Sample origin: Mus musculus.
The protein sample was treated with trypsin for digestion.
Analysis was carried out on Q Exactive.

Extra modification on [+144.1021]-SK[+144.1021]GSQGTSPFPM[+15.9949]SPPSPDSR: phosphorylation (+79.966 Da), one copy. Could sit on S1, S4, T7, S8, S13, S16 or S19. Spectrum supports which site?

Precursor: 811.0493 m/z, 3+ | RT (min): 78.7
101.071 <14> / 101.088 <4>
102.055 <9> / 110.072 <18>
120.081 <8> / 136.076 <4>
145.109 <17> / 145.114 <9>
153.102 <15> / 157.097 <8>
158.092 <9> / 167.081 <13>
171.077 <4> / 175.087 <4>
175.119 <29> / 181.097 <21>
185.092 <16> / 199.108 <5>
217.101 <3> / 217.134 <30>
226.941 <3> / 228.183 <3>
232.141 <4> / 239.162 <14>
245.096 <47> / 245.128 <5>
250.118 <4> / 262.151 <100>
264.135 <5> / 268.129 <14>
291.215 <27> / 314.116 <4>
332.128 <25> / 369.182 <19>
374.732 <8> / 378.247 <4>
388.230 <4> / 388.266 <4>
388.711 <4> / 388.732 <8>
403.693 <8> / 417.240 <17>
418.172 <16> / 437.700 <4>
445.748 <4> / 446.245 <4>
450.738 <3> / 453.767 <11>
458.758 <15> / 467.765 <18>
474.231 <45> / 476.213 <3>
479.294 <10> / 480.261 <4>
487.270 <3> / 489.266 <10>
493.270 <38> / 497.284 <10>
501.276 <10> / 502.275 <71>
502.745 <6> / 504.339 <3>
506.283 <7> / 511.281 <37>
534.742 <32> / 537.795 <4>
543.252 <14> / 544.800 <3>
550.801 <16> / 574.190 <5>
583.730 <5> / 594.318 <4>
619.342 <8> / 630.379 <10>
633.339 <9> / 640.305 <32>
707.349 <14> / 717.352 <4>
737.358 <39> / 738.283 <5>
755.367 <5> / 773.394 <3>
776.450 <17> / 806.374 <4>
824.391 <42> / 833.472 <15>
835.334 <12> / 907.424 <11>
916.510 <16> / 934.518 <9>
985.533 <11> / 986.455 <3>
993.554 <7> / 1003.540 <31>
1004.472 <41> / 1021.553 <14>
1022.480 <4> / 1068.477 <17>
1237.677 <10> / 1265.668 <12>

ion(s): y7^2+ at 418.172, y6 at 738.283 and y7 at 835.334 | fits: S16 | does not fit: S13. What is seen for y2 at 262.151 and y4 at 474.231 fits S16 and does not fit S19. Placement on S16 fits y7^2+ at 418.172, b8^2+ at 511.281 and b8 at 1021.553; placement on S8 does not. The position is S16, as in [+144.1021]-SK[+144.1021]GSQGTSPFPM[+15.9949]SPPS[+79.9663]PDSR.

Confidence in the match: 99%
Assignments: [(175.119, "y1"), (262.151, "y2"), (474.231, "y4"), (738.283, "y6"), (835.334, "y7"), (418.172, "y7^2+"), (583.730, "y10^2+"), (232.141, "b1"), (504.339, "b2"), (776.450, "b5"), (388.732, "b5^2+"), (833.472, "b6"), (417.240, "b6^2+"), (934.518, "b7"), (467.765, "b7^2+"), (1021.553, "b8"), (511.281, "b8^2+"), (1265.668, "b10"), (633.339, "b10^2+"), (158.092, "y1-17"), (245.128, "y2-17"), (543.252, "y5-98"), (640.305, "y6-98"), (737.358, "y7-98"), (369.182, "y7-98^2+"), (824.391, "y8-98"), (1068.477, "y10-98"), (534.742, "y10-98^2+"), (630.379, "b4-18"), (916.510, "b7-18"), (458.758, "b7-18^2+"), (1003.540, "b8-18"), (502.275, "b8-18^2+"), (550.801, "b9-18^2+"), (993.554, "a8"), (1237.677, "a10"), (157.097, "SP-28 internal"), (167.081, "SP-18 internal"), (185.092, "SP internal"), (217.101, "PM[+15.9949]-28 internal"), (245.096, "PM[+15.9949] internal"), (314.116, "PM[+15.9949]S-18 internal"), (332.128, "PM[+15.9949]S internal"), (574.190, "PPS[+79.9663]PD internal"), (101.071, "immonium Q"), (120.081, "immonium F"), (145.109, "cleaved tag")]